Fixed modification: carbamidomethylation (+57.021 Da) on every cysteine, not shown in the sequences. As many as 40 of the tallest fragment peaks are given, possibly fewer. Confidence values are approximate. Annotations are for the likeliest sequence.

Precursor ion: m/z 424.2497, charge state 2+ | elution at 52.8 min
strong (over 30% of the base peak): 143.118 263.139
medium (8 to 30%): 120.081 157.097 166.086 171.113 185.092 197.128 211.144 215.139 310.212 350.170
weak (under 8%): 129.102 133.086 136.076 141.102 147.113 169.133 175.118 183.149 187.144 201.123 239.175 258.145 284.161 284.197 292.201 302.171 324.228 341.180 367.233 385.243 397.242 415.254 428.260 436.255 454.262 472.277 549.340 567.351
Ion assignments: 147.113 [y1 +K], 472.277 [y4 +LDP], 263.139 [b2 +YV], 129.102 [y1-H2O], 341.180 [y3-H2O], 454.262 [y4-H2O], 567.351 [y5-H2O], 136.076 [Imm-Y]
Peptide call: YVLLDPK
Probability: 55%
Measured neutral mass: 846.485 Da

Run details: The sample was obtained from Arabidopsis thaliana. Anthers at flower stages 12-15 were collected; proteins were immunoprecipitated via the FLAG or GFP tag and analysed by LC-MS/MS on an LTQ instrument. Sample details: material: anthers; time: flower stage 12-15; genotype: QQS overexpression (35S:QQS-Flag); extract: anti-FLAG immunoprecipitation. The protease used was trypsin. How were the spectra acquired? On LTQ, using HCD.